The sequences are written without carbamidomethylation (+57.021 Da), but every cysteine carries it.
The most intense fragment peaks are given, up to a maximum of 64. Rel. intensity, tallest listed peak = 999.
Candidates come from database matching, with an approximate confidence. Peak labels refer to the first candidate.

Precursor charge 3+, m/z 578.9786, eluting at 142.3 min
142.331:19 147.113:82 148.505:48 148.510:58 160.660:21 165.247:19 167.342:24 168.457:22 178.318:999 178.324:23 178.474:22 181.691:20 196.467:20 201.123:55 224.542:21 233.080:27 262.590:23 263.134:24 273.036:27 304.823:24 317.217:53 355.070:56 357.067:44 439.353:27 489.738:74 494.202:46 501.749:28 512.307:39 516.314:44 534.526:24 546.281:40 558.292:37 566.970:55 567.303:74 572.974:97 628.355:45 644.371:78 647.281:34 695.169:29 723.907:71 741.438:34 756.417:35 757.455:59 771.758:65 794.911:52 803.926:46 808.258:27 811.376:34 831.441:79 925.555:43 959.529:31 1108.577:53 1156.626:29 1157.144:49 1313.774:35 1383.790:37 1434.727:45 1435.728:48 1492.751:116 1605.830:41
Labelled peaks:
* 1492.751 = c15
* 572.974 = precursor-H2O^3
* 147.113 = y1
* 831.441 = z16^2
* 644.371 = y6
* 757.455 = y7
* 1108.577 = c11
* 317.217 = y3
* 1435.728 = c14
* 494.202 = c5
* 628.355 = z6
* 1434.727 = c14-H
* 516.314 = y5
* 925.555 = z9
* 1605.830 = c16
* 1313.774 = z13
* 741.438 = z7
* 811.376 = c8
* 263.134 = c3
Ranked matches:
  GSTCAFVAALLQAQGLK (0.99)
Mods: only the fixed ones
Chemical formula: C76H127N21O23S
Precursor mass error: +0.3 ppm
Cleavages seen: 11 of 16
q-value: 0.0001
Precursor neutral mass: 1733.914 Da
Residues whose order the peaks leave open: S2-T3, F6-A8, A9-L10, A13-Q14

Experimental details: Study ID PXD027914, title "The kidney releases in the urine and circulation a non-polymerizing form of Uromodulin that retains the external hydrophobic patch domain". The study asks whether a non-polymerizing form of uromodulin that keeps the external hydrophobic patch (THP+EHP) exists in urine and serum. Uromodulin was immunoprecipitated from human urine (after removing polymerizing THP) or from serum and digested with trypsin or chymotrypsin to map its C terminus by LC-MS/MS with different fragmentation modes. Experimental condition: organism: Homo sapiens; method: Orbitrap Fusion Lumos, trypsin digest, EThcD. The sample was digested using trypsin. Frag. method: EThcD.